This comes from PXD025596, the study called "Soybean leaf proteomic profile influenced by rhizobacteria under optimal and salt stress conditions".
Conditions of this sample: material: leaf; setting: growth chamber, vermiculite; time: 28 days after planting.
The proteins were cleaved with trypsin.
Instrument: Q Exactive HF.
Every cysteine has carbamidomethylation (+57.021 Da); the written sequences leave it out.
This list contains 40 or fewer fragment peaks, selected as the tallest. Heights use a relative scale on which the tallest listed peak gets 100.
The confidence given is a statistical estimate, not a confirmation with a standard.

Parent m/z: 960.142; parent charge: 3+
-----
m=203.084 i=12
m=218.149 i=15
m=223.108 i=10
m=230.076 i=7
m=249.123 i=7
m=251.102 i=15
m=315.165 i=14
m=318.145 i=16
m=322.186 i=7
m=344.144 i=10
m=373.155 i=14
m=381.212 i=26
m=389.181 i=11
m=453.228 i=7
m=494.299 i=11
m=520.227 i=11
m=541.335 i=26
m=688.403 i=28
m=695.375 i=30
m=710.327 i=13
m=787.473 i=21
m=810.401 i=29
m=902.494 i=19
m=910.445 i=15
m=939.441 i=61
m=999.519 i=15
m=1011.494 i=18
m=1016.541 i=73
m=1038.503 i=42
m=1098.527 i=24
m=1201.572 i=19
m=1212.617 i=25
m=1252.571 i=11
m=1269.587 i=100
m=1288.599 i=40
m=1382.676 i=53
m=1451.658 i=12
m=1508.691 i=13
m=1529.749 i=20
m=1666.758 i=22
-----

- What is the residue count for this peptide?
  26 residues in total.

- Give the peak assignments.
  218.149 (y2); 381.212 (y3); 494.299 (y4); 695.375 (y6); 810.401 (y7); 939.441 (y8); 1038.503 (y9); 1201.572 (y10); 1288.599 (y11); 1451.658 (y12); 1508.691 (y13); 1666.758 (y15); 315.165 (b3); 541.335 (b5); 688.403 (b6); 787.473 (b7); 902.494 (b8); 1016.541 (b9); 999.519 (b9-NH3); 223.108 (int YS-CO); 230.076 (int DN); 251.102 (int YS); 344.144 (int VED)

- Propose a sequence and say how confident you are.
  - KADLLFVDNPVGTGYSYVEDSNLYAK 99%
Likely interfering peptide: MASTFIGNSTSIQEMFR/2 at m/z 960.45, with 203.084 (b2); 322.186 (y2); 453.228 (y3); 710.327 (y5); 910.445 (y7); 1011.494 (y8); 1098.527 (y9); 1269.587 (y11); 1382.676 (y12); 1529.749 (y13)